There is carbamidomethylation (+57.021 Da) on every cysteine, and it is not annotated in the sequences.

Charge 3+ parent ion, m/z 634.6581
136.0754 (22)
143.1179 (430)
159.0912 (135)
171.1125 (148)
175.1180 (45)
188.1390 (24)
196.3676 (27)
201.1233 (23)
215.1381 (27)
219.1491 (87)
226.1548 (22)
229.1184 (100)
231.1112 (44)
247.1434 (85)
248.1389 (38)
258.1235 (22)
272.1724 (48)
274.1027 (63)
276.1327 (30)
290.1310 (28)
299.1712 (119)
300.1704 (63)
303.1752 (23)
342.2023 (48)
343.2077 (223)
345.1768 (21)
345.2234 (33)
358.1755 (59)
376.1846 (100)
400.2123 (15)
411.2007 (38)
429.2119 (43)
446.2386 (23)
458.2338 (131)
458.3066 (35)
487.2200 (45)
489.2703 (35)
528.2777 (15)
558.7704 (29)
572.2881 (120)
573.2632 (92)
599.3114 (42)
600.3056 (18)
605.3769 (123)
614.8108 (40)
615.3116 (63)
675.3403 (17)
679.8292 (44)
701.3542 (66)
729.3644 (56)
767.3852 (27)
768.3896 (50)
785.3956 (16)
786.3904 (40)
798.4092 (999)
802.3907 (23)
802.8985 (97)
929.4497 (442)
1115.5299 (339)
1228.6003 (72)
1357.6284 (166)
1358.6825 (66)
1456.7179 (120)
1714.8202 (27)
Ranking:
1. GLQFVELWMPKDDAPR 99%
Modified residues: none; Monoisotopic mass: 1900.9506 Da; Precursor error: +1.0 ppm; Cleavages seen: 13 of 15; Protein match: Pyruvate decarboxylase (SMACR_03488, A0A8S8ZJ11); Location: 541-556; Organism: Sordaria macrospora; Precursor neutral mass: 1900.952 Da
Peaks accounted for: a2 (143.1179); imm. W (159.0912); b2 (171.1125); y1 (175.1180); int. VE-CO (201.1233); int. FV-CO (219.1491); int. PK (226.1548); int. VE (229.1184); int. FV (247.1434); int. QF-CO (248.1389); y2 (272.1724); int. QF (276.1327); b3 (299.1712); int. LW (300.1704); int. VEL (342.2023); y3 (343.2077); int. FVE-H2O (358.1755); int. FVE (376.1846); b4-NH3 (429.2119); b4 (446.2386); y4 (458.2338); int. FVEL (489.2703); b5-NH3 (528.2777); y5 (573.2632); y10^2+ (614.8108); y6 (701.3542); y7 (798.4092); y13^2+ (802.3907); y8 (929.4497); y9 (1115.5299); y10 (1228.6003); y12 (1456.7179); y14-NH3 (1714.8202)

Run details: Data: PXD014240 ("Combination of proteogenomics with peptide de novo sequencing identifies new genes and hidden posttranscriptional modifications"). The biological source of the sample is Sordaria macrospora. Sample details: strain: R19027 (wild type); genotype: wild type; genome: PRJNA391581; material: mycelium; time: 7 days; medium: BMM liquid medium; method: trypsin digestion, pH 8. Proteolysis was carried out with trypsin.